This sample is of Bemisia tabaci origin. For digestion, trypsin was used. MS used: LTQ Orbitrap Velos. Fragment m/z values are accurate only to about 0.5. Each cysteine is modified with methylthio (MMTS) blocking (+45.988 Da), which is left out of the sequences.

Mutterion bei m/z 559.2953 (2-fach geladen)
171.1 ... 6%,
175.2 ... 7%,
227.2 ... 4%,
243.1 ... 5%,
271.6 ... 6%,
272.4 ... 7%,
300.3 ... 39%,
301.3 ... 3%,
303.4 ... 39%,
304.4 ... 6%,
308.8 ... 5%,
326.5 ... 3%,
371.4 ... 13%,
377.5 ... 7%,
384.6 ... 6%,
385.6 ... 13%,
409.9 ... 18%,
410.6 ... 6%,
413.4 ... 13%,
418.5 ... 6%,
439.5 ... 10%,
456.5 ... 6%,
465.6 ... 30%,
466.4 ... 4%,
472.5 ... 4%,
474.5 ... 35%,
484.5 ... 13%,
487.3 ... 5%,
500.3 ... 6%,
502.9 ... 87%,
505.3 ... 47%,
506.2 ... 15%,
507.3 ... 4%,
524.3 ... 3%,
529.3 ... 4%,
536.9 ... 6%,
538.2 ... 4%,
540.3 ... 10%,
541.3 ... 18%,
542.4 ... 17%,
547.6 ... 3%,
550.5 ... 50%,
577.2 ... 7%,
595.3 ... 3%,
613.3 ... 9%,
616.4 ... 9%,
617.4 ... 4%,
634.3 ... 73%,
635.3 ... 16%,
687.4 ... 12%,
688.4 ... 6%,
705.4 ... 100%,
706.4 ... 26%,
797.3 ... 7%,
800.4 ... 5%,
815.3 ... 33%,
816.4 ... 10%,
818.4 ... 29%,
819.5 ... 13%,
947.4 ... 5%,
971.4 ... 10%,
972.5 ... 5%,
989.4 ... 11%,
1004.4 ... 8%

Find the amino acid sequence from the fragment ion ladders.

Neutral precursor mass: 1116.576 Da, from m/z 559.2953 at charge 2+.

In the y series, reading runs from the C-terminus and begins at water plus a proton (19.018):
y2 303.4: +284.4 = a gap that fits F + H, or H + M(+15.99), or K/Q + R (order open)
y4 505.3: +201.9 = a gap that fits A + M, or D + S, or T + T (order open)
y5 634.3: +129.0 = E
y6 705.4: +71.1 = A
y7 818.4: +113.0 = L/I
y8 947.4: +129.0 = E
y9 1004.4: +57.0 = G
Taking the last y ion from MH+ leaves 113.2 = L/I

b series, N-terminal residue first, counted from a proton (1.007):
b2 171.1: +170.1 = a gap that fits A + V, or G + L/I (order open)
b3 300.3: +129.2 = E
b4 413.4: +113.1 = L/I
b5 484.5: +71.1 = A
b6 613.3: +128.8 = E
b8 815.3: +202.0 = a gap that fits A + M, or D + S, or T + T (order open)
b9 971.4: +156.1 = R
Last b ion to whole peptide (MH+, less water): 128.2 = K/Q

Partial sequence: LGELAE[202.0]R(K/Q). Read L as L or I.

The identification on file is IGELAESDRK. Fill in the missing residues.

Gap 202.0 -> SD (202.059)
Calculated mass 1116.578 Da; observed 1116.576 Da.

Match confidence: very high, 99%
Peaks accounted for:
705.4 y(6)
502.9 y(9) 2+
634.3 y(5)
550.5 parent-H2O 2+
505.3 y(4)
303.4 y(2)
300.3 b(3)
474.5 y(8) 2+
815.3 b(8)
818.4 y(7)
706.4 y(6) isotope
409.9 y(7) 2+
635.3 y(5) isotope
506.2 y(4) isotope
413.4 b(4)
484.5 b(5)
819.5 y(7) isotope
687.4 y(6)-H2O
971.4 b(9)
816.4 b(8) isotope
616.4 y(5)-H2O
613.3 b(6)
1004.4 y(9)
797.3 b(8)-H2O
171.1 b(2)
947.4 y(8)
487.3 y(4)-H2O
800.4 y(7)-H2O
972.5 b(9) isotope
595.3 b(6)-H2O